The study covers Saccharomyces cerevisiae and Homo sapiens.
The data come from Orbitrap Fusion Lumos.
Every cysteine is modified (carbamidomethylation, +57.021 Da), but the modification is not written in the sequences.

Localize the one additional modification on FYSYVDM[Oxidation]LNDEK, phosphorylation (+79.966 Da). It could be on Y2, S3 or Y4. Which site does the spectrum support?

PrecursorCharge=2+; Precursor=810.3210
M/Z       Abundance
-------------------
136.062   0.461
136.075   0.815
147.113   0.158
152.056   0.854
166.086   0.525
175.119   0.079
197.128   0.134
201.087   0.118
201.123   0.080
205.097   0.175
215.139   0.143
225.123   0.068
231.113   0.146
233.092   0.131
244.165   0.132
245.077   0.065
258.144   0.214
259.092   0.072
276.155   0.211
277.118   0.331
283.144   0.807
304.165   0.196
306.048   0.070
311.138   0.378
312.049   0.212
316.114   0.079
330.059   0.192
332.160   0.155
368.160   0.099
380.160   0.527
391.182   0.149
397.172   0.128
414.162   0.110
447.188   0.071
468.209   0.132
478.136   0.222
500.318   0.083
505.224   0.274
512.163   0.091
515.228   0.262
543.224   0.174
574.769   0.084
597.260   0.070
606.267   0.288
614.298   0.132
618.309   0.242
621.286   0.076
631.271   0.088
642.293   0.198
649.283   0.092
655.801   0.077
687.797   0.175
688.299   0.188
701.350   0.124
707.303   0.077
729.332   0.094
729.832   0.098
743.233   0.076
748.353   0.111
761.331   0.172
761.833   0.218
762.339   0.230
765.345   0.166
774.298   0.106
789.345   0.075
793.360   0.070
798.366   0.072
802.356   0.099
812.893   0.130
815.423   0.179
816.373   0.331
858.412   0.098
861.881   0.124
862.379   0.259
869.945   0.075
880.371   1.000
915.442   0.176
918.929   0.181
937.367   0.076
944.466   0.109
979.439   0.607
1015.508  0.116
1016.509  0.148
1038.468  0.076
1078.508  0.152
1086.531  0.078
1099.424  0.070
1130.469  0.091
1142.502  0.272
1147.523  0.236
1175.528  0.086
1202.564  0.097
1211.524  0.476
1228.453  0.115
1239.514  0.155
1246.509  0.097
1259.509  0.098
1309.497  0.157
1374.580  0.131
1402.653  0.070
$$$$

The assignment to S3 agrees with b2 at 311.138 and y10 at 1309.497, while the assignment to Y2 does not. The observation of b3 at 478.136 and y9 at 1142.502 is consistent with S3 and inconsistent with Y4. S3 carries the modification: FYS[Phospho]YVDM[Oxidation]LNDEK.

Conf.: 99%
Peaks accounted for:
147.113,y1
276.155,y2
391.182,y3
505.224,y4
618.309,y5
765.345,y6
880.371,y7
979.439,y8
1142.502,y9
1309.497,y10
311.138,b2
478.136,b3
258.144,y2-18
701.350,y6-64
816.373,y7-64
915.442,y8-64
1078.508,y9-64
1211.524,y10-98
606.267,y10-98^2
1374.580,y11-98
687.797,y11-98^2
380.160,b3-98
543.224,b4-98
642.293,b5-98
1246.509,b10-98
283.144,a2
761.331,precursor-98^2
245.077,int. DE
136.075,Y immonium
688.299,y11-98^2 13C
761.833,precursor-98^2 13C
762.339,precursor-98^2 13C2